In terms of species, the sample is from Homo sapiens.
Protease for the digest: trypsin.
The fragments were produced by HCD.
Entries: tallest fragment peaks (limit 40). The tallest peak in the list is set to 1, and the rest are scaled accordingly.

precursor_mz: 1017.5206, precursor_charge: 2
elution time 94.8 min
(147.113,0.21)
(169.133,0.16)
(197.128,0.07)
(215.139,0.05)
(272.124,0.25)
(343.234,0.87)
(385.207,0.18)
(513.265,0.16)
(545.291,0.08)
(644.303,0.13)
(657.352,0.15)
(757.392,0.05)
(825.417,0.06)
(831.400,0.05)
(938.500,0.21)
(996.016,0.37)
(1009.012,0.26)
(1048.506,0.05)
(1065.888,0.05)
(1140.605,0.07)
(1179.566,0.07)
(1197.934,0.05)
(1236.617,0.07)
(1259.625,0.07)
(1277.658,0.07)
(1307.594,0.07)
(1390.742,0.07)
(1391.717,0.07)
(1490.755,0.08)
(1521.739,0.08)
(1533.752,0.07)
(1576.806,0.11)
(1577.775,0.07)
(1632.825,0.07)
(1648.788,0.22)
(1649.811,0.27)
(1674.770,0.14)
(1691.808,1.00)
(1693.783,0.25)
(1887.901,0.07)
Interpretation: [+43.0058]-DLIQMLVQRGYESDPVK
Estimated probability: 99%
Explained intensity: 72% | Bond coverage: 11 of 16 | Source protein: DNA topoisomerase 2-beta (TOP2B, Q02880) | Protein positions: 1093-1109 | Observed mass: 2033.027 Da | Order not shown by the fragments: V7-R9, G10-E12, P15-V16
Labelled peaks:
147.11 → y1
343.23 → y3
545.29 → y5
1277.66 → y11
1390.74 → y12
1649.81 → y14
825.42 → y14(2+)
938.50 → y16(2+)
272.12 → b2
385.21 → b3
513.27 → b4
644.30 → b5
757.39 → b6
1140.61 → b9
1576.81 → b13
1691.81 → b14
1887.90 → b16
1259.63 → y11-18
1632.83 → y14-17
1674.77 → b14-17
1009.01 → parent-17(2+)
169.13 → internal-PV-28
197.13 → internal-PV